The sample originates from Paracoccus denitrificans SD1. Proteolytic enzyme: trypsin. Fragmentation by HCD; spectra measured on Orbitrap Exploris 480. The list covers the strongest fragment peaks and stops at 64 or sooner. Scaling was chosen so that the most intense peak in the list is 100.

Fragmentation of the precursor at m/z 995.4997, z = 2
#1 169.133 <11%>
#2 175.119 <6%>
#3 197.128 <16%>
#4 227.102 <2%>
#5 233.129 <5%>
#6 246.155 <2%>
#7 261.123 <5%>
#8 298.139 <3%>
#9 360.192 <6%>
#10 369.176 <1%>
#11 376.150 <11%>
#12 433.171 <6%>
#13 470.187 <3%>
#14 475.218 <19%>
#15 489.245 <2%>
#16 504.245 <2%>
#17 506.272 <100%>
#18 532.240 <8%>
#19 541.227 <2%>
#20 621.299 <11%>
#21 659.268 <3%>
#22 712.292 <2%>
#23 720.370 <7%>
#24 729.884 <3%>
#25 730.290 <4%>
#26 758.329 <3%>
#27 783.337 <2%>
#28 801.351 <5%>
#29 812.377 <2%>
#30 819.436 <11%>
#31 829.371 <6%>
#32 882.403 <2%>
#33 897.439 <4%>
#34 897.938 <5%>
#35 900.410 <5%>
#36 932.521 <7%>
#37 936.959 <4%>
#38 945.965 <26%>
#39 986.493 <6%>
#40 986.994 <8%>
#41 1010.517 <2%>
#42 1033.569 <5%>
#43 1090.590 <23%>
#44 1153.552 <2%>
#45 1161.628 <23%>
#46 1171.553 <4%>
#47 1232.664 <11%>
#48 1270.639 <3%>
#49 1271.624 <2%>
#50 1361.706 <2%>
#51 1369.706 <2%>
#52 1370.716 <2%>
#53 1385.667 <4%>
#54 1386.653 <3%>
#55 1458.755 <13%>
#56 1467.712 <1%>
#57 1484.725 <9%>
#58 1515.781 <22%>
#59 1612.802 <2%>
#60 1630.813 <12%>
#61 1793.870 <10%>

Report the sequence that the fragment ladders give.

Precursor (2+) at m/z 995.4997: neutral mass 1988.985 Da.

y-ion series, C-terminus onward, starting at 19.018 (water plus a proton):
y1 175.119: +156.101 = R
y2 246.155: +71.036 = A
y4 506.272: +260.117 = possibly L/I + M(+15.99), or P + Y (order not shown)
y5 621.299: +115.027 = D
y6 720.370: +99.071 = V
y7 819.436: +99.066 = V
y8 932.521: +113.085 = L/I
y9 1033.569: +101.048 = T
y10 1090.590: +57.021 = G
y11 1161.628: +71.038 = A
y12 1232.664: +71.036 = A
y13 1361.706: +129.042 = E
y14 1458.755: +97.049 = P
y15 1515.781: +57.026 = G
y16 1630.813: +115.032 = tentatively D
y17 1793.870: +163.057 = Y
MH+ minus the last y ion: 196.12 = possibly P + V (order not shown)

The b-ion series, read from the N-terminus, with a start of 1.007 (one proton):
b2 197.128: +196.121 = possibly P + V (order not shown)
b3 360.192: +163.064 = Y
b4 475.218: +115.026 = tentatively D
b5 532.240: +57.022 = G
b7 758.329: +226.089 = possibly E + P (order not shown)
b8 829.371: +71.042 = A
b9 900.410: +71.039 = A
b(n) 1171.553: +271.143 = possibly D + R (order not shown)
b(n) 1270.639: +99.086 = V
b(n) 1369.706: +99.067 = V
b(n) 1484.725: +115.019 = D

Reading, N- to C-terminus: (196.121 Da)Y(115.026 Da)GPEAAGTLVVD(260.117 Da)AR (unresolved stretches are given as masses). Any L could be I.

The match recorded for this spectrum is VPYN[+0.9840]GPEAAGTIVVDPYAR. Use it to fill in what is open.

196.121 = VP (calculated 196.121)
115.026 = N[+0.9840] (calculated 115.027)
260.117 = PY (calculated 260.116)
The peptide's calculated mass is 1988.984 Da.

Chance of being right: 99%
Peak annotations: 169.13 [a2], 175.12 [y1], 197.13 [b2], 227.10 [internal PE], 233.13 [internal PY-CO], 246.16 [y2], 261.12 [internal PY], 298.14 [internal PEA], 360.19 [b3], 369.18 [internal PEAA], 376.15 [internal PYN[+0.9840]], 433.17 [internal PYN[+0.9840]G], 475.22 [b4], 489.25 [y4-NH3], 504.25 [a5], 506.27 [y4], 532.24 [b5], 621.30 [y5], 659.27 [internal PYN[+0.9840]GPE], 720.37 [y6], 729.88 [y14^2], 758.33 [b7], 819.44 [y7], 829.37 [b8], 882.40 [b9-H2O], 897.44 [y17^2], 897.94 [y17^2 M+1], 900.41 [b9], 932.52 [y8], 936.96 [y18-H2O^2], 945.97 [y18^2], 986.49 [parent-H2O^2], 986.99 [parent-NH3^2], 1033.57 [y9], 1090.59 [y10], 1153.55 [b12-H2O], 1161.63 [y11], 1171.55 [b12], 1232.66 [y12], 1270.64 [b13], 1361.71 [y13], 1369.71 [b14], 1370.72 [b14 M+1], 1458.76 [y14], 1467.71 [b15-NH3], 1484.73 [b15], 1515.78 [y15], 1612.80 [y16-H2O], 1630.81 [y16], 1793.87 [y17]